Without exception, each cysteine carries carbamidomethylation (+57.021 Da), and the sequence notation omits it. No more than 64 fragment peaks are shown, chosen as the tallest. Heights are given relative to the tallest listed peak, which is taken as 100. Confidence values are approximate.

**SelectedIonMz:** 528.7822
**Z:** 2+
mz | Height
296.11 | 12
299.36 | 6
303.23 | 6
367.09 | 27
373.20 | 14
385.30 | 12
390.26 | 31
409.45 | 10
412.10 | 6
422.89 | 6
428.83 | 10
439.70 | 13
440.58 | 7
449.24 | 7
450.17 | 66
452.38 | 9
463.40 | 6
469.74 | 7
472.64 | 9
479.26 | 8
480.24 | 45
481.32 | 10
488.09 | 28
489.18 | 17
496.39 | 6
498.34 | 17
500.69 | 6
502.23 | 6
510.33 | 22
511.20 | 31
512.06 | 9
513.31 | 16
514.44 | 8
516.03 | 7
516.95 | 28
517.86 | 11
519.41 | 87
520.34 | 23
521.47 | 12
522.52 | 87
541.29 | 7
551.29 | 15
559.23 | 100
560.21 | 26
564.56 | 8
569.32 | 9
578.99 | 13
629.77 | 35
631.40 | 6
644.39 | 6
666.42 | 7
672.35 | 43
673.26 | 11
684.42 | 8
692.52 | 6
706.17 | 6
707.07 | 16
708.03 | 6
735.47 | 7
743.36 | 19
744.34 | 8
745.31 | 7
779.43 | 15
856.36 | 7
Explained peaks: 373.20: y3, 488.09: y4, 559.23: y5, 672.35: y6, 743.36: y7, 856.36: y8, 428.83: y8(2+), 385.30: b4, 498.34: b5, 569.32: b6, 684.42: b7, 296.11: b3-H2O, 367.09: b4-H2O, 480.24: b5-H2O, 551.29: b6-H2O, 666.42: b7-H2O, 519.41: parent-H2O(2+), 481.32: b5-H2O 13C, 560.21: y5 13C, 673.26: y6 13C, 744.34: y7 13C
Proposed peptide: EALAIADPEK - 99%
Molecular formula: C46H77N11O17
Monoisotopic mass: 1055.5499 Da
Precursor mass error: -0.0 ppm
Matched intensity: 45%
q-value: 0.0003
Protein: glutathione transferase (KP509_20G007200, A0A8T2SEV1)
Location: 207-216
Taxon: Ceratopteris richardii

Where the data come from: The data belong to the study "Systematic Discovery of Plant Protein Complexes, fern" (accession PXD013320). Sample organism: Ceratopteris richardii. Experimental condition: run type: fraction series; material: frond extract; extract: native extract, size exclusion chromatography. Digestion of the proteins employed trypsin. The instrument in this experiment was Orbitrap Fusion. Fragment tolerance: 0.5 m/z.